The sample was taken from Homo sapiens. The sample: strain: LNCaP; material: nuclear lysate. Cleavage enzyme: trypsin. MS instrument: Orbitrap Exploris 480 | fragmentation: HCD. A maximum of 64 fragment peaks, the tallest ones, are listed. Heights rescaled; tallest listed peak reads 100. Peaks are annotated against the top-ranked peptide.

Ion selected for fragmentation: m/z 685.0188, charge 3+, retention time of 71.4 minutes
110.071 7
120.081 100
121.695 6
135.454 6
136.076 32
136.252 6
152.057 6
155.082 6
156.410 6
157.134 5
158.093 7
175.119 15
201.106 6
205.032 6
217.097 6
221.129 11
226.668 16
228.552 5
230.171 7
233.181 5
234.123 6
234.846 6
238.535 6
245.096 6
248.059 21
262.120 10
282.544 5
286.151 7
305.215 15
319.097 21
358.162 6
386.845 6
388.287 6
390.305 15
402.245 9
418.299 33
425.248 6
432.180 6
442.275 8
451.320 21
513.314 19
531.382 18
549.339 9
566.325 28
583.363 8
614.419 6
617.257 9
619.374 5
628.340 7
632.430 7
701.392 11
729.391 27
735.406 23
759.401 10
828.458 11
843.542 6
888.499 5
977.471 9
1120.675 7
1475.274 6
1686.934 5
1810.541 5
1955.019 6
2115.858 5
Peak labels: y1 +R at 175.12 | y3 +VQ at 402.25 | y6 +LED at 759.40 | y8 +SM at 977.47 | b3 +[TMTpro]-GFG at 566.33 | b4 +Y at 729.39 | b5 +V at 828.46 | y1-NH3 at 158.09 | y2-NH3 at 286.15 | a4 at 701.39 | int LED at 358.16 | F immonium at 120.08 | Y immonium at 136.08 | cleaved tag at 305.22
Leading candidate: [TMTpro]-GFGYVTFSMLEDVQR (very high, 99%)
PTMs: a TMTpro tag on the N-terminus
Formula: C87[13C]7H142N20[15N]2O27S
Precursor error: +1.7 ppm
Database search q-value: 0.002
Protein match: RNA-binding protein 28 (RBM28, Q9NW13)
Position in protein: 46-60